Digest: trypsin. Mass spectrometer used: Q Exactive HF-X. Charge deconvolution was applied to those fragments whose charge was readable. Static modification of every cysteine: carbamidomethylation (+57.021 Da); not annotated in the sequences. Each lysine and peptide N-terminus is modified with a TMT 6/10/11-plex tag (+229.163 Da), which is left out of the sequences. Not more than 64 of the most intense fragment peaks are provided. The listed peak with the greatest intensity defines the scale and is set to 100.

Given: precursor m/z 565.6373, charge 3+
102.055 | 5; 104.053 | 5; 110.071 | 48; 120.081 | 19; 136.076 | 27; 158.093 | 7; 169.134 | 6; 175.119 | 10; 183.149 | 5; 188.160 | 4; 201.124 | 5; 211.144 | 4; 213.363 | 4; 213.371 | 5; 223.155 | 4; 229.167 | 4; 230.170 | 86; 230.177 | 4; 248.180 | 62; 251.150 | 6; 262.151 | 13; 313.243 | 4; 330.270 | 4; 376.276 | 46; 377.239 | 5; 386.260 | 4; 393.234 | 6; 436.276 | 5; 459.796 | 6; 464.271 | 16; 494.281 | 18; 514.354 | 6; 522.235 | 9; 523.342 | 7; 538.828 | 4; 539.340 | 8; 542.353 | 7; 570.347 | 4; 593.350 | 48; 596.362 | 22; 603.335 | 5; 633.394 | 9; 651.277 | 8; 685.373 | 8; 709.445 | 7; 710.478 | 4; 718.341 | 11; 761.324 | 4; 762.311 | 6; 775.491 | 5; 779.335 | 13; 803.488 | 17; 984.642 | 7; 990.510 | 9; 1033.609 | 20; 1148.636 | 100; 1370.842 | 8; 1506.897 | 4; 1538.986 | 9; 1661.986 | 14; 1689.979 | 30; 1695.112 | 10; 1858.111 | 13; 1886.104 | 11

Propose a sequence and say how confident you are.
- YTVPLIQEMESR, probability 0.99

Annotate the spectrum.
230.170 is intact tag, 593.350 is b3, 136.076 is imm Y, 494.281 is b2, 803.488 is b5, 262.151 is y2, 779.335 is y6, 175.119 is y1, 522.235 is y4, 651.277 is y5, 158.093 is y1-NH3, 393.234 is b1, 762.311 is y6-NH3, 775.491 is a5, 104.053 is imm M, 102.055 is imm E, 761.324 is y6-H2O

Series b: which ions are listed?
b1, b2, b3 and b5.